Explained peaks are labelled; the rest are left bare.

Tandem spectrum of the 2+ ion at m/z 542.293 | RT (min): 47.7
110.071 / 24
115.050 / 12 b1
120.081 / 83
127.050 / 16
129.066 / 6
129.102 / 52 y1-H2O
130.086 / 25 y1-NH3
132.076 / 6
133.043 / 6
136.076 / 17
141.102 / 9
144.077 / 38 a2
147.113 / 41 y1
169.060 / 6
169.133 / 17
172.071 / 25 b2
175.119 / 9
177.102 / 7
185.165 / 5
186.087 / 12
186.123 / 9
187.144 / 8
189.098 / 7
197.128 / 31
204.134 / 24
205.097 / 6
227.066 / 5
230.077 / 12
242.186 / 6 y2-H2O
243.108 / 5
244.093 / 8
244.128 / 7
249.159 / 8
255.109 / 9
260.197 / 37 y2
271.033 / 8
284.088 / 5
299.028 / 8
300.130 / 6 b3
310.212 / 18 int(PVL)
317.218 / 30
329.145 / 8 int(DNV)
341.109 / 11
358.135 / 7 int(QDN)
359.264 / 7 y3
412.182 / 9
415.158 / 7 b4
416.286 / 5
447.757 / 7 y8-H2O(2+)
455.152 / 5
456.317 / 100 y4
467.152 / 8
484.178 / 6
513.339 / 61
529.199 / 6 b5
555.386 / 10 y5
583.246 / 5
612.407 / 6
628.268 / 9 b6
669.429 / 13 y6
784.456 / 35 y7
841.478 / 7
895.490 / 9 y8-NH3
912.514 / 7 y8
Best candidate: (cam)-GGQDNVPVLK (0.90)
Theoretical neutral mass: 1082.5720 Da
Explained intensity: 47%
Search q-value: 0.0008
Protein match: Sodium/potassium-transporting ATPase subunit alpha (ATP1A3, F1MR06)
Location: 439-448
Neutral mass: 1082.571 Da
Order not fixed by the main ion series: none

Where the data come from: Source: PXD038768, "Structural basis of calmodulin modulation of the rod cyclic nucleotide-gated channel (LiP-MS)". The sample is from Bos taurus. Rod outer segments in LiP buffer, calmodulin titration, 5 min proteinase K or water, boiled, deoxycholate, TCEP/iodoacetamide, trypsin/Lys-C, C18 cleanup; Easy-nLC 1200 C18 120 min gradient, Orbitrap Exploris 480, 41-window DIA; pooled DDA for library. Conditions of this sample: material: rod outer segment membranes. Digestion enzyme: trypsin. Instrument = Orbitrap Exploris 480; fragmentation = HCD.